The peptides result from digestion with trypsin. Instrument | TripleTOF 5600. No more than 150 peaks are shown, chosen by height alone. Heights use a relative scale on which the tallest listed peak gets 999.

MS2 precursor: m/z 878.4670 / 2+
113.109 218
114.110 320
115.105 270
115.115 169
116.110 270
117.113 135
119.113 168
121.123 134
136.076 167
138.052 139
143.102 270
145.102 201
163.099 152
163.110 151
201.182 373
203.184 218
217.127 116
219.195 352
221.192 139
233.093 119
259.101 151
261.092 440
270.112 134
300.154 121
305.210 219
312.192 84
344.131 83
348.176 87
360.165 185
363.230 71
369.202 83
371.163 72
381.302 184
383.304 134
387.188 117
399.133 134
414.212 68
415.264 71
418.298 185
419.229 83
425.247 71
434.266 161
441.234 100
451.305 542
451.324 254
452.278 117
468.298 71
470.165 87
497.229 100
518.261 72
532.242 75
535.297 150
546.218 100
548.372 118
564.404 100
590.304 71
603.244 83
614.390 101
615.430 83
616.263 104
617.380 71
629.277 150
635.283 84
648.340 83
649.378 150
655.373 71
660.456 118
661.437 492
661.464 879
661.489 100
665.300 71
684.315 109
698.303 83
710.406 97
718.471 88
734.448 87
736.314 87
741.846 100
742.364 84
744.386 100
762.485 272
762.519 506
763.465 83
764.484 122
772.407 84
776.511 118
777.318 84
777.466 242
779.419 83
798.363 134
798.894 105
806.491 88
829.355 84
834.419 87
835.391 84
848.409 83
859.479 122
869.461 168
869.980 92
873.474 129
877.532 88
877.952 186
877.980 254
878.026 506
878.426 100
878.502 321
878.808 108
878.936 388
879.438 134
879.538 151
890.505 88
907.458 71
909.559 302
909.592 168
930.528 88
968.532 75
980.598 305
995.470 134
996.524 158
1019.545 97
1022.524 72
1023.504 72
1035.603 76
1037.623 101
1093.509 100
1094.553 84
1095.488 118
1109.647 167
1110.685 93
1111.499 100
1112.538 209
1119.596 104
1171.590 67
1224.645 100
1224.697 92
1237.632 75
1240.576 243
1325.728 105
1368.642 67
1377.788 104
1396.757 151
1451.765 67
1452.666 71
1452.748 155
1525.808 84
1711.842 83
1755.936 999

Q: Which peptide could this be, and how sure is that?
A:
* MEVATDEAFTPIK[iTRAQ8plex]: 0.99

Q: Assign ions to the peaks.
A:
- 451.32: y1
- 564.40: y2
- 661.46: y3
- 762.52: y4
- 909.56: y5
- 980.60: y6
- 1109.65: y7
- 1224.70: y8
- 1325.73: y9
- 1396.76: y10
- 261.09: b2
- 360.17: b3
- 532.24: b5
- 1095.49: b10
- 829.36: b8-H2O
- 233.09: a2
- 869.46: prec-H2O²⁺
- 312.19: int(TPI)
- 387.19: int(VATD)
- 113.11: tag reporter
- 114.11: tag reporter
- 115.11: tag reporter
- 115.12: tag reporter
- 116.11: tag reporter
- 117.11: tag reporter
- 119.11: tag reporter

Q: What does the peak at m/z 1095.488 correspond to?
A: The m/z 1095.488 peak is b10, meaning the first 10 residues (MEVATDEAFT), charge 1+.